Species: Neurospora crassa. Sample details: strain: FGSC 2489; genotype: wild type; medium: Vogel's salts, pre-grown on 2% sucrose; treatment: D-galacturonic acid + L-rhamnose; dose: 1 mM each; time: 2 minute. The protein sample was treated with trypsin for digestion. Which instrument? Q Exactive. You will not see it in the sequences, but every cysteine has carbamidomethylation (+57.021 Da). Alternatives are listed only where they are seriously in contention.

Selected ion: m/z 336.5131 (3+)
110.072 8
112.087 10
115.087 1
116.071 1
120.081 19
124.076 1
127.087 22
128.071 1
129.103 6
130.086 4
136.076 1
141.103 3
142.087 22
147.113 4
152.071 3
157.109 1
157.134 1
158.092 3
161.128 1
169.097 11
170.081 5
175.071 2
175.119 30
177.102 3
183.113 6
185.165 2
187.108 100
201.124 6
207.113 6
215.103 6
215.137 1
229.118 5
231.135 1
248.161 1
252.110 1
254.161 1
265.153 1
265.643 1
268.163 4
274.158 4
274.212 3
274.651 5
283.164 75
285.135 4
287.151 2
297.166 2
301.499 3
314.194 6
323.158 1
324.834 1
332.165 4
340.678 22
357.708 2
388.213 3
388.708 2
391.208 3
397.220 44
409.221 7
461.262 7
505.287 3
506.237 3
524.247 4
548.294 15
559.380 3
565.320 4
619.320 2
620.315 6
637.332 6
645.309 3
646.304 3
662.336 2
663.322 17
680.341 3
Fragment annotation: y1 at 175.119, y4 at 565.320, y4^2+ at 283.164, y5 at 680.341, y5^2+ at 340.678, y6^2+ at 397.220, b2 at 215.103, y1-H2O at 157.109, y1-NH3 at 158.092, y2-NH3 at 314.194, y3-NH3 at 461.262, y3-NH3^2+ at 231.135, y4-NH3 at 548.294, y4-H2O^2+ at 274.158, y4-NH3^2+ at 274.651, y5-H2O at 662.336, y5-NH3 at 663.322, y5-NH3^2+ at 332.165, y6-H2O^2+ at 388.213, y6-NH3^2+ at 388.708, a2 at 187.108, int LD-CO at 201.124, int LD at 229.118, int SFR at 391.208, int DSFR at 506.237, imm(R-NH3) at 112.087, imm(F) at 120.081
Candidate: DVLDSFRR, confident, 99%
Mods: none
Precursor mass error: -2.1 ppm
Explained intensity: 69%
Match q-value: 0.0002
Source protein: Small ribosomal subunit protein uS9m (mrp-9, Q7S7R6)
Species: Neurospora crassa
Neutral mass: 1006.517 Da